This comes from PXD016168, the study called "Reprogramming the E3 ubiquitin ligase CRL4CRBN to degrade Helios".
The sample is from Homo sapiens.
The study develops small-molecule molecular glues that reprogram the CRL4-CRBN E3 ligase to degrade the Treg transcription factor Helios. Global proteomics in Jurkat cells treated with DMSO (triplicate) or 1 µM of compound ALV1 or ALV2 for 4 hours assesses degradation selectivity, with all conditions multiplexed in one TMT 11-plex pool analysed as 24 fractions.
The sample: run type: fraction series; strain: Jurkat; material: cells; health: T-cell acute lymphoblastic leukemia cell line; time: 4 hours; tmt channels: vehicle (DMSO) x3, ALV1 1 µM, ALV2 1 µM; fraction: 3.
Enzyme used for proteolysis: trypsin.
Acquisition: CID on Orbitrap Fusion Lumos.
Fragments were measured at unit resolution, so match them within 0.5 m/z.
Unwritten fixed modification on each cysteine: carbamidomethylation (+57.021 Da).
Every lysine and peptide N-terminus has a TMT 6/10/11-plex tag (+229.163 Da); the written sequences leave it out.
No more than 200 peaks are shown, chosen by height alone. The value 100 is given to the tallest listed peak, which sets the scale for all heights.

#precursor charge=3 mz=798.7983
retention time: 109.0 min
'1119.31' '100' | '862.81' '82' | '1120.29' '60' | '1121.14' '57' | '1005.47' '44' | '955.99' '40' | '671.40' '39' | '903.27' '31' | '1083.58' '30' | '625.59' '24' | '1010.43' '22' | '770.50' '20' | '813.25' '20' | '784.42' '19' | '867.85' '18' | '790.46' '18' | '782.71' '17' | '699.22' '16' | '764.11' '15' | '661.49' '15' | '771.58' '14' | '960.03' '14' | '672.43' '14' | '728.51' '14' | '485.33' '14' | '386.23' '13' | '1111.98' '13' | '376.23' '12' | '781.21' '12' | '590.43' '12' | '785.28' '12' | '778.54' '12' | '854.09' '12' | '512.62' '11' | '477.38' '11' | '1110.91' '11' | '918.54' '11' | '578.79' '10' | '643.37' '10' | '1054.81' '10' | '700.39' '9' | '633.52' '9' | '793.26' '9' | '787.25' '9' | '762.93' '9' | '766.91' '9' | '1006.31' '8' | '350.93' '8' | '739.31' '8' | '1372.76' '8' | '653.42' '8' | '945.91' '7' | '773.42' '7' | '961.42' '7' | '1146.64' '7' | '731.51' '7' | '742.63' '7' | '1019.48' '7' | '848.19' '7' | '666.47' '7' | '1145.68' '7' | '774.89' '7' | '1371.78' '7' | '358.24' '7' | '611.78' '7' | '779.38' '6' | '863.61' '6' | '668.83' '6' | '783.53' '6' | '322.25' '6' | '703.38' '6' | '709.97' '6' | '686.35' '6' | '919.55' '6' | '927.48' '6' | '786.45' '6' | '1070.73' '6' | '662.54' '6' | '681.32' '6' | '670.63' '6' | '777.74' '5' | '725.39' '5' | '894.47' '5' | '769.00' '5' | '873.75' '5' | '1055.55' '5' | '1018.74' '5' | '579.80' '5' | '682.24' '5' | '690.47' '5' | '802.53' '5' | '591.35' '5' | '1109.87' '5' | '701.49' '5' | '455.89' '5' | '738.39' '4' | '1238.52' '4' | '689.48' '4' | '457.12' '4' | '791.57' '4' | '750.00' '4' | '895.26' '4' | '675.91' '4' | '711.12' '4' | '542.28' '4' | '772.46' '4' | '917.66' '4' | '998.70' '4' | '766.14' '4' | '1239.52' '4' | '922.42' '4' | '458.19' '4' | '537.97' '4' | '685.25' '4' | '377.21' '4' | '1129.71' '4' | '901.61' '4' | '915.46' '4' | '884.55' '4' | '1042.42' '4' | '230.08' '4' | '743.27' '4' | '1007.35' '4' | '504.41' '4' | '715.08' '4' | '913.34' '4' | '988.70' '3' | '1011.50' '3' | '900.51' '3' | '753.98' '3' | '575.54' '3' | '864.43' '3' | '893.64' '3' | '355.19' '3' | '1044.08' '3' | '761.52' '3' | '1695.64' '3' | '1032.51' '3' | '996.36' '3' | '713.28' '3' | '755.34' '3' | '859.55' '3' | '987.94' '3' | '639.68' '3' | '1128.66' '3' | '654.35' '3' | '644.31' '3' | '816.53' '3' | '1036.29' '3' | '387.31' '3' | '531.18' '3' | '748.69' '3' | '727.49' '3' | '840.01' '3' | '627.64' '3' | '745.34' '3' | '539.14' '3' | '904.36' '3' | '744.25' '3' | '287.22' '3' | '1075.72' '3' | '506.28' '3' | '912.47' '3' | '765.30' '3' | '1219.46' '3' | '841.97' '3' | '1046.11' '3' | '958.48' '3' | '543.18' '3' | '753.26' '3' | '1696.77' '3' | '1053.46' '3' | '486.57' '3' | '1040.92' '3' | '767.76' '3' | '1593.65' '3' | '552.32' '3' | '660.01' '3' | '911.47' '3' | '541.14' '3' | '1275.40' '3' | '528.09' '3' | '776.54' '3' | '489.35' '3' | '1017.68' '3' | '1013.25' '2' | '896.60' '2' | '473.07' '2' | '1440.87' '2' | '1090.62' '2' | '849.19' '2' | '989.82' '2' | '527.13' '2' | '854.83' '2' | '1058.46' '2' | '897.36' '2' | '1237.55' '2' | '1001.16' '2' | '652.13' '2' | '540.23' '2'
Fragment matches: 376.23 is y1 +K, 477.38 is y2 +T, 590.43 is y3 +L, 661.49 is y4 +A, 790.46 is y5 +E, 918.54 is y6 +Q, 1017.68 is y7 +V, 1145.68 is y8 +Q, 1371.78 is y10 +PE, 813.25 is y12++ +PR, 862.81 is y13++ +V, 955.99 is y15++ +GE, 1005.47 is y16++ +V, 1054.81 is y17++ +V, 287.22 is b1 +G, 386.23 is b2 +V, 485.33 is b3 +V, 671.40 is b5 +GE, 770.50 is b6 +V, 512.62 is b8++ +PR, 625.59 is b10++ +PE, 867.85 is b14++, 903.27 is b15++ +A, 960.03 is b16++ +L, 1010.43 is b17++ +T, 653.42 is b5-H2O, 643.37 is a5 or y4-H2O, 377.21 is y1 M+1, 387.31 is b2 M+1, 591.35 is y3 M+1, 654.35 is b5-H2O M+1, 662.54 is y4 M+1, 672.43 is b5 M+1, 791.57 is y5 M+1, 919.55 is y6 M+1
Interpretation: GVVGEVPRPEQVQEALTK [near certain]
Chemical formula: C100[13C]8H182N26[15N]2O32; Share of listed intensity explained: 35%; Bonds covered: 14 of 17; Protein: Separin (ESPL1, Q14674); Protein positions: 1977-1994; Organism: Homo sapiens; Measured neutral mass: 2393.373 Da; Order taken from the database: G4-E5, P7-R8, P9-E10